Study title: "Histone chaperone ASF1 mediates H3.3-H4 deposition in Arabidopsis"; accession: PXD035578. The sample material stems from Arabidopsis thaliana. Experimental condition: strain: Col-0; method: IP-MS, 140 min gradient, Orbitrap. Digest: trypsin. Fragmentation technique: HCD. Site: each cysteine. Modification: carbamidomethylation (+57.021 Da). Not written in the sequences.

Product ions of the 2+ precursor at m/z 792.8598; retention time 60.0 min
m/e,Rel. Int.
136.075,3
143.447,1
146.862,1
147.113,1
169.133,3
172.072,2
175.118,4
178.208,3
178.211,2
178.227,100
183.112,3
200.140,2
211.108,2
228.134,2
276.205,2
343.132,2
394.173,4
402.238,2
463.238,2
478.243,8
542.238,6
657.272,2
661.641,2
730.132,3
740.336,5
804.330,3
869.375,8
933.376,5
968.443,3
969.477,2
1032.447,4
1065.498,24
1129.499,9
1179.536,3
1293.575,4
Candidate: LNGGNPVEFDGYM(+15.99)R [99%]
Modifications: oxidation on M13
Elemental formula: C68H101N19O23S
Intensity explained: 40%
Backbone bonds with an ion: 8 of 13
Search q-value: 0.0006
Precursor neutral mass: 1583.705 Da
Residues the ladder does not order: L1-N2, G3-N5, G11-M13
Annotated peaks:
136.075  immonium Y
175.118  y1
200.140  a2
211.108  b2-NH3
228.134  b2
478.243  y4-CH4SO
542.238  y4
657.272  y5
740.336  y6-CH4SO
804.330  y6
869.375  y7-CH4SO
933.376  y7
968.443  y8-CH4SO
1032.447  y8
1065.498  y9-CH4SO
1129.499  y9
1179.536  y10-CH4SO